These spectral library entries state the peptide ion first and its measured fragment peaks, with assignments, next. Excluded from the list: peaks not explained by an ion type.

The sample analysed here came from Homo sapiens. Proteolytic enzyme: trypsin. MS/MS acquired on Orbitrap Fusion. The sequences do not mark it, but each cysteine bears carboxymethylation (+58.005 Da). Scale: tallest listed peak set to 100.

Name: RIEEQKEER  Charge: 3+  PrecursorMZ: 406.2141
-----
> 112.0872 / 20 = Imm-R-NH3
> 158.0930 / 15 = y1-NH3
> 175.1194 / 65 = y1
> 270.1941 / 25 = b2
> 304.1631 / 77 = y2
> 336.1813 / 30 = y5-H2O++
> 336.6714 / 19 = y5-NH3++
> 371.2431 / 28 = a3
> 399.2386 / 67 = b3
> 400.5425 / 25 = precursor-NH3+++
> 415.1975 / 22 = y3-H2O
> 433.2068 / 100 = y3
> 500.2878 / 60 = a4
> 528.2826 / 86 = b4
> 561.3022 / 34 = y4
> 628.3492 / 20 = a5
> 656.3446 / 26 = b5
-----
Match confidence: 0.99

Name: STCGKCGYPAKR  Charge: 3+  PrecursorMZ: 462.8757
-----
> 136.0759 / 36 = Imm-Y
> 161.0925 / 29 = a2
> 171.0770 / 6 = b2-H2O
> 175.1194 / 28 = y1
> 186.1243 / 15 = internal GK
> 189.0875 / 19 = b2
> 236.1564 / 42 = y4++
> 297.1932 / 4 = internal PAK
> 303.2156 / 8 = y2
> 347.1406 / 6 = internal CGK
> 374.2535 / 25 = y3
> 426.7096 / 3 = y7++
> 433.8677 / 3 = y11+++
> 454.2815 / 8 = y4-NH3
> 471.3073 / 100 = y4
> 490.7564 / 5 = y8++
> 508.1550 / 5 = internal CGKC
> 519.2678 / 12 = y9++
> 599.7756 / 30 = y10++
> 634.3714 / 8 = y5
> 650.2997 / 5 = y11++
> 691.3947 / 31 = y6
> 753.2579 / 8 = b7
> 852.4083 / 36 = y7
-----
Match confidence: 0.99

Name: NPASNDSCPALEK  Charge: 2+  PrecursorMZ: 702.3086
-----
> 129.1028 / 37 = y1-H2O
> 130.0867 / 13 = y1-NH3
> 147.1134 / 28 = y1
> 169.0970 / 35 = internal PA
> 184.1091 / 19 = a2
> 195.0777 / 23 = b2-NH3
> 212.1038 / 100 = b2
> 258.1471 / 40 = y2-H2O
> 265.1295 / 32 = b3-H2O
> 266.1152 / 67 = b3-NH3
> 276.1599 / 19 = y2
> 283.1432 / 35 = b3
> 370.1713 / 33 = b4
> 389.2408 / 26 = y3
> 557.3348 / 77 = y5
> 645.2925 / 62 = y12++
> 718.3524 / 38 = y6
> 805.3804 / 63 = y7
> 920.4083 / 34 = y8
> 1034.4524 / 48 = y9
> 1121.4871 / 100 = y10
> 1192.5238 / 39 = y11
-----
Match confidence: 0.99

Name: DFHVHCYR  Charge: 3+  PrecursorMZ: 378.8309
-----
> 110.0714 / 100 = Imm-H
> 120.0809 / 55 = Imm-F
> 136.0760 / 13 = Imm-Y
> 158.0928 / 12 = y1-NH3
> 175.1193 / 57 = y1
> 209.1403 / 46 = internal HV-CO
> 235.1085 / 45 = a2
> 237.1354 / 29 = internal HV
> 285.1356 / 15 = internal FH
> 318.6333 / 25 = y4++
> 338.1847 / 20 = y2
> 436.6990 / 14 = y6++
> 499.2010 / 54 = y3
> 636.2611 / 50 = y4
> 735.3306 / 27 = y5
-----
Match confidence: 0.99

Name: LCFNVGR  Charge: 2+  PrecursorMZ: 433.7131
-----
> 120.0809 / 25 = Imm-F
> 158.0929 / 7 = y1-NH3
> 175.1193 / 19 = y1
> 215.1146 / 3 = y2-NH3
> 232.1412 / 12 = y2
> 247.1121 / 69 = a2
> 262.1196 / 11 = internal FN
> 275.1072 / 13 = b2
> 314.1857 / 5 = y3-NH3
> 331.2105 / 8 = y3
> 423.1363 / 4 = internal CFN
> 428.2275 / 8 = y4-NH3
> 445.2549 / 25 = y4
> 592.3248 / 100 = y5
> 753.3402 / 75 = y6
-----
Match confidence: 0.99